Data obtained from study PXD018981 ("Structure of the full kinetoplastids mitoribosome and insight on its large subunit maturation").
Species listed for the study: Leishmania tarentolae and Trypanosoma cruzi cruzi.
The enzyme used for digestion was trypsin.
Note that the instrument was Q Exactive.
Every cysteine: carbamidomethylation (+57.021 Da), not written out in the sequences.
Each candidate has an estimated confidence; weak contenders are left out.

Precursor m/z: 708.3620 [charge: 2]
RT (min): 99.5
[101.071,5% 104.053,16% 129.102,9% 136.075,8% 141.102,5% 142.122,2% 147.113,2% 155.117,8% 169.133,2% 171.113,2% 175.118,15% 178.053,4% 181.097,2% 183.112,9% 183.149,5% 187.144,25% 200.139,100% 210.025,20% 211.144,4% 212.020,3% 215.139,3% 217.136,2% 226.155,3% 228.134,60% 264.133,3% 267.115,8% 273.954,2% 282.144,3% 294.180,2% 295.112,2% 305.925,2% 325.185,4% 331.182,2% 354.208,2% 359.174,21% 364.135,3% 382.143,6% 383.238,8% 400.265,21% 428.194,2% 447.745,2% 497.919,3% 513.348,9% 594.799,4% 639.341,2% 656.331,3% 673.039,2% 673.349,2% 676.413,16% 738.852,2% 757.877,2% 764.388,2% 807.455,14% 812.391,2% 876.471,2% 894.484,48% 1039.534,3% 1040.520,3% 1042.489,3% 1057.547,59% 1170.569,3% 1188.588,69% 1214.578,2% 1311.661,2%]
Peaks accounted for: 104.05 = immonium M, 136.08 = immonium Y, 175.12 = y_1+, 183.15 = int. LP-CO, 200.14 = a_2+, 211.14 = int. LP, 226.16 = int. PK, 228.13 = b_2+, 267.12 = int. MY-CO, 295.11 = int. MY, 331.18 = a_3+, 359.17 = b_3+, 364.14 = int. MYS-H2O, 382.14 = int. MYS, 383.24 = y_3-NH3+, 400.27 = y_3+, 447.75 = y_7++, 513.35 = y_4+, 594.80 = y_9++, 676.41 = y_5+, 807.46 = y_6+, 876.47 = y_7-H2O+, 894.48 = y_7+, 1039.53 = y_8-H2O+, 1040.52 = y_8-NH3+, 1057.55 = y_8+, 1170.57 = y_9-H2O+, 1188.59 = y_9+
Candidate peptides: {"NIMYSMYLPKR": 0.99}
Modifications: none
Calculated mass: 1414.7101 Da
Mass error: -0.5 ppm